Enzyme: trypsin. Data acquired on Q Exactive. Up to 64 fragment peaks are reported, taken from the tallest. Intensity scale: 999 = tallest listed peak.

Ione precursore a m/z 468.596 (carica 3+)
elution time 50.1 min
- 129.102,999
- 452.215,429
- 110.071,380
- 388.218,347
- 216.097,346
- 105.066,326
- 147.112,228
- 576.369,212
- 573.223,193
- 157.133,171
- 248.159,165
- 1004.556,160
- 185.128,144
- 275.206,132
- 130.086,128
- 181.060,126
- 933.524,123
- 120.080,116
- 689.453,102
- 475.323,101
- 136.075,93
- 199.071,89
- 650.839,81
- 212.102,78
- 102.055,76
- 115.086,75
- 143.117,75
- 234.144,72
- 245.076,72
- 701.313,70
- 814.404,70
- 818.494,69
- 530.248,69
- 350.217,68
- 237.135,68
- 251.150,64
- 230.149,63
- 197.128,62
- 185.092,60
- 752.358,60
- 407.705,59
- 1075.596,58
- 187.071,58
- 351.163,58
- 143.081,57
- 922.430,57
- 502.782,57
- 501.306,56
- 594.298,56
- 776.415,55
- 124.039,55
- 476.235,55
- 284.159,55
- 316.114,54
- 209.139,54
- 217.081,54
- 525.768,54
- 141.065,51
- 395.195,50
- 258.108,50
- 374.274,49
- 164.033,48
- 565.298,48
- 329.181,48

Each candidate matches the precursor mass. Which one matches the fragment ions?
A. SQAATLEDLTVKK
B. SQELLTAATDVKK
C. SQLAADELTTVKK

Option C. Matches (b and y ions) = 5 for A, 4 for B and 13 for C.

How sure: near certain
Fragment assignments:
* 102.055 = immonium E
* 129.102 = y(1)-H2O
* 130.086 = y(1)-NH3
* 147.112 = y(1)
* 199.071 = b(2)-NH3
* 216.097 = b(2)
* 258.108 = int. AAD
* 275.206 = y(2)
* 316.114 = int. ADE
* 329.181 = b(3)
* 374.274 = y(3)
* 475.323 = y(4)
* 502.782 = y(9)^2
* 576.369 = y(5)
* 689.453 = y(6)
* 818.494 = y(7)
* 933.524 = y(8)
* 1004.556 = y(9)
* 1075.596 = y(10)